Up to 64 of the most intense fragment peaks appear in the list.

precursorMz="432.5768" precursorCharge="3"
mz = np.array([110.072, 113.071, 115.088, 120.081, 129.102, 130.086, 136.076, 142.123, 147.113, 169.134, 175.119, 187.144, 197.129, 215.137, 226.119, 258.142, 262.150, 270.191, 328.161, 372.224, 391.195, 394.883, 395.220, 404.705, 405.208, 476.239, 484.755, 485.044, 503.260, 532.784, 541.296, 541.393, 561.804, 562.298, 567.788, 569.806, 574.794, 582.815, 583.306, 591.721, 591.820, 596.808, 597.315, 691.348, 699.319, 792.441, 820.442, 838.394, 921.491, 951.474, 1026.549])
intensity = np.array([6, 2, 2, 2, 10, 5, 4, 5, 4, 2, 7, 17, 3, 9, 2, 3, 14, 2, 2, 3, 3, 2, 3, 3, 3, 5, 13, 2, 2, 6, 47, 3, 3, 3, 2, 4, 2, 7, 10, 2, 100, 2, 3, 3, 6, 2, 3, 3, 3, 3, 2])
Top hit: ITILRGNHESR
Confidence: uncertain
Close rivals: ITLLRGNHESR (outside chance); ITLIRGNHESR (outside chance)
The sequence fits with Ile and with Leu.
Measured neutral mass: 1294.709 Da
Annotated peaks under the best match: [(110.072, "immonium H"), (175.119, "y_1"), (187.144, "a_2"), (197.129, "b_2-H2O"), (215.137, "b_2"), (262.150, "y_2"), (270.191, "int(LR)"), (391.195, "y_3"), (394.883, "y_10^3"), (395.220, "y_10^3 13C"), (476.239, "y_8-NH3^2"), (484.755, "y_8^2"), (532.784, "y_9-NH3^2"), (541.296, "y_9^2"), (582.815, "y_10-H2O^2"), (583.306, "y_10-NH3^2"), (591.820, "y_10^2"), (699.319, "y_6"), (838.394, "y_7-NH3"), (951.474, "y_8-NH3")]

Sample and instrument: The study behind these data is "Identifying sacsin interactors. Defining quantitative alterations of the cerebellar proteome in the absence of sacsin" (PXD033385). The study's record names Homo sapiens and Mus musculus. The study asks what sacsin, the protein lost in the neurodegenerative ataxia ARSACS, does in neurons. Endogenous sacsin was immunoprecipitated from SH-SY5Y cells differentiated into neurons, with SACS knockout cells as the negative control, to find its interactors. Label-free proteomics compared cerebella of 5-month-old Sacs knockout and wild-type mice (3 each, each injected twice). Sample conditions: strain: C57BL/6; material: cerebellum; genotype: wild type; extract: whole tissue lysate (8 M urea); method: Orbitrap Exploris 480. Proteolysis: trypsin. The technique used to fragment the peptides was HCD.